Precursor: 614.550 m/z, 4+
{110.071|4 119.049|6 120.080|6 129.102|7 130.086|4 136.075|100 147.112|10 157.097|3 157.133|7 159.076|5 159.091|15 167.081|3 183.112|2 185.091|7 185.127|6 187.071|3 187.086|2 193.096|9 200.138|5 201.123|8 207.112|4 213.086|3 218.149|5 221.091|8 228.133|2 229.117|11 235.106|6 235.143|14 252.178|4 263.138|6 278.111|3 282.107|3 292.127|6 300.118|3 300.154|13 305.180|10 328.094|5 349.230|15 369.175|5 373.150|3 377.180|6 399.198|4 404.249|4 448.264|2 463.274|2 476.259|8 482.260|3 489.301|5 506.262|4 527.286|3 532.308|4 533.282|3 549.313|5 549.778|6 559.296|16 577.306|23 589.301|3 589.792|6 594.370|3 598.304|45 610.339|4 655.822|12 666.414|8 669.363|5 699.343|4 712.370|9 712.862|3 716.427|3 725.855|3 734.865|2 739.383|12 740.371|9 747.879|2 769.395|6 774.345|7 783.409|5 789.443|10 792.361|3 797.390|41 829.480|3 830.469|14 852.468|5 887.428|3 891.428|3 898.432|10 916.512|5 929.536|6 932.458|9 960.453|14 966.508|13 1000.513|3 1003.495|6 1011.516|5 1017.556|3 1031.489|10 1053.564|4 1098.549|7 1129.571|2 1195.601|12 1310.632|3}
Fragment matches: 147.112 = y1, 218.149 = y2, 305.180 = y3, 404.249 = y4, 532.308 = y5, 669.363 = y6, 783.409 = y7, 898.432 = y8, 1011.516 = y9, 506.262 = y9 2+, 1098.549 = y10, 549.778 = y10 2+, 1195.601 = y11, 598.304 = y11 2+, 1310.632 = y12, 655.822 = y12 2+, 747.879 = y14 2+, 476.259 = b4, 577.306 = b5, 740.371 = b6, 797.390 = b7, 399.198 = b7 2+, 960.453 = b8, 1031.489 = b9, 129.102 = y1-H2O, 130.086 = y1-NH3, 200.138 = y2-H2O, 201.123 = y2-NH3, 589.301 = y11-H2O 2+, 589.792 = y11-NH3 2+, 559.296 = b5-H2O, 448.264 = a4, 549.313 = a5, 712.370 = a6, 769.395 = a7, 932.458 = a8, 1003.495 = a9, 157.097 = internal-PS-CO, 157.133 = internal-AL-CO, 159.076 = internal-SA, 167.081 = internal-PS-H2O, 185.091 = internal-PS, 185.127 = internal-AL, 193.096 = internal-YG-CO, 207.112 = internal-YA-CO, 213.086 = internal-DP, 221.091 = internal-YG, 228.133 = internal-QV, 229.117 = internal-LD, 235.106 = internal-YA, 282.107 = internal-DPS-H2O, 292.127 = internal-GYA, 300.118 = internal-DPS, 300.154 = internal-ALD, 110.071 = immonium H, 120.080 = immonium F, 136.075 = immonium Y
Candidate: RTFATYGYALDPSLDNHQVSAK with an M+1 precursor [90%]
Chemical formula: C109H164N30O35
Calculated mass: 2453.1975 Da
Share of listed intensity explained: 71%
Bond coverage: 18 of 21
Taxon: Homo sapiens
Order not shown by the fragments: R1-A4

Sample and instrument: Sample species: Homo sapiens. The enzyme used for digestion was trypsin. Peptide fragmentation: HCD.